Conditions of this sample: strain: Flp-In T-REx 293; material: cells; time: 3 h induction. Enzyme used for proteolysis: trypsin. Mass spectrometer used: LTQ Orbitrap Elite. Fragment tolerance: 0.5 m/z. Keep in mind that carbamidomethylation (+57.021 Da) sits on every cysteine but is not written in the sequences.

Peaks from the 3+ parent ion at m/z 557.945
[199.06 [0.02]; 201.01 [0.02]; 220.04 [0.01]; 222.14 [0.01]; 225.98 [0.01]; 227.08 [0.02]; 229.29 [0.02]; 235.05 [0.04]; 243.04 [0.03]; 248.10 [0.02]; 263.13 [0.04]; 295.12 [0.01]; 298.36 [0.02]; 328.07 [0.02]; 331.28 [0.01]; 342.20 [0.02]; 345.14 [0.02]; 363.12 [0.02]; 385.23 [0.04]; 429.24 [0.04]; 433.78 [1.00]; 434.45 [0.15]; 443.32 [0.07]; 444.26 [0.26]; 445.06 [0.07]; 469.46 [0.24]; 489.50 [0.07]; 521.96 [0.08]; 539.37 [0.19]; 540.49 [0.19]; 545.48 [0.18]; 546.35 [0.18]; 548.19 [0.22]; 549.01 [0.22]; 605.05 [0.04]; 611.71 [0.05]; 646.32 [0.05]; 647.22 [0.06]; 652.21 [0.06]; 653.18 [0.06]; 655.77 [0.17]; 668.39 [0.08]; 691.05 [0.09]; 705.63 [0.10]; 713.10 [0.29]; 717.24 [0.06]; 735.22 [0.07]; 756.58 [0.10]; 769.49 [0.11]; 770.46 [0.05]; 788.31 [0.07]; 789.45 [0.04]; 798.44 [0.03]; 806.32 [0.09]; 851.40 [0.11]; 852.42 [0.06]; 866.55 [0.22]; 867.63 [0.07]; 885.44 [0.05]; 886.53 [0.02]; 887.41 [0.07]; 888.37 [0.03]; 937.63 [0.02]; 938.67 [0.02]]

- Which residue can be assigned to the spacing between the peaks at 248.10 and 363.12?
  They sit 115.02 apart, and that matches aspartate (D) (residue mass 115.03).

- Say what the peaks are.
  769.49 [y6+], 866.55 [y7+], 433.78 [y7++], 937.63 [y8+], 469.46 [y8++], 655.77 [y12++], 713.10 [y13++], 756.58 [y14++], 248.10 [b2+], 363.12 [b3+], 735.22 [b7+], 806.32 [b8+], 345.14 [b3-H2O+], 717.24 [b7-H2O+], 788.31 [b8-H2O+], 770.46 [y6+ isotope], 789.45 [b8-H2O+ isotope], 867.63 [y7+ isotope]

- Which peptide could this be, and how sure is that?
  CSDSDGLAPPQHLIR[+6.0201], probability 0.99

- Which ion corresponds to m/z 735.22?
  The peak at m/z 735.22 is b7+: the first 7 residues (CSDSDGL), charge 1+.

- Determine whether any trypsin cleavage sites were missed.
  No.

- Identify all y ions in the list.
  y6, y7, y8, y12, y13 and y14.